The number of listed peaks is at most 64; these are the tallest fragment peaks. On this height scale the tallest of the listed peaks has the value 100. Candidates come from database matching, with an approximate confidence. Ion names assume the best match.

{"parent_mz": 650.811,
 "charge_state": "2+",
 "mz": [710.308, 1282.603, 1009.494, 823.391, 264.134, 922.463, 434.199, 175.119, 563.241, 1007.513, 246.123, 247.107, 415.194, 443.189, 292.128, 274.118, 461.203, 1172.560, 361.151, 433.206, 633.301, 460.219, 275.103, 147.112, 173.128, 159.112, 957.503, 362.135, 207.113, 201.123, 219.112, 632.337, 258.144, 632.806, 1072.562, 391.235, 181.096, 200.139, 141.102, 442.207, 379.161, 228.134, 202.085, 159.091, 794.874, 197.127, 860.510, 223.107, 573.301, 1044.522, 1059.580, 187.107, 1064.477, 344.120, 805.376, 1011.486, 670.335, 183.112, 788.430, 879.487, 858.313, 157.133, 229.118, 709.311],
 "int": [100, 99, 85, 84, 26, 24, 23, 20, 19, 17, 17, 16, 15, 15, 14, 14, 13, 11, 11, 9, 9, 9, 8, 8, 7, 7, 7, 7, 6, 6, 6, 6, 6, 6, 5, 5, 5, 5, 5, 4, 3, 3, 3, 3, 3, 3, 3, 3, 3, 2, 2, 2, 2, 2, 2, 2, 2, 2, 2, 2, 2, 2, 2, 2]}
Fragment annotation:
- SV-CO internal, 159.112
- y1, 175.119
- SV internal, 187.107
- a2, 264.134
- b2-H2O, 274.118
- b2-NH3, 275.103
- b2, 292.128
- b3-H2O, 361.151
- b3-NH3, 362.135
- b3, 379.161
- y4, 434.199
- b4-H2O, 460.219
- b4-NH3, 461.203
- y5, 563.241
- b5-H2O, 573.301
- y6, 710.308
- y7-H2O, 805.376
- y7, 823.391
- y8, 922.463
- y9, 1009.494
- b9, 1011.486
- y10, 1172.560
Interpretation: QYSVIFESGDR
Estimated confidence: 99%
Share of listed intensity explained: 59%
Bonds covered: 9 of 10
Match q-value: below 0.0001
Source protein: Eukaryotic translation initiation factor 3 subunit B (EIF3B, P55884)
Precursor neutral mass: 1299.607 Da

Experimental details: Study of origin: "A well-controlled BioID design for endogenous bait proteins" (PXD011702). Sample origin: Homo sapiens. Experimental condition: strain: HCT116; material: cells; treatment: doxorubicin and biotin; dose: doxorubicin 1 µM; biotin 50 µM; time: 24 h; medium: McCoy's 5A with dialyzed FBS; extract: streptavidin enrichment of biotinylated proteins. Proteins were cut into peptides with trypsin. The measurements were made on Q Exactive. Charge deconvolution was applied to those fragments whose charge was readable.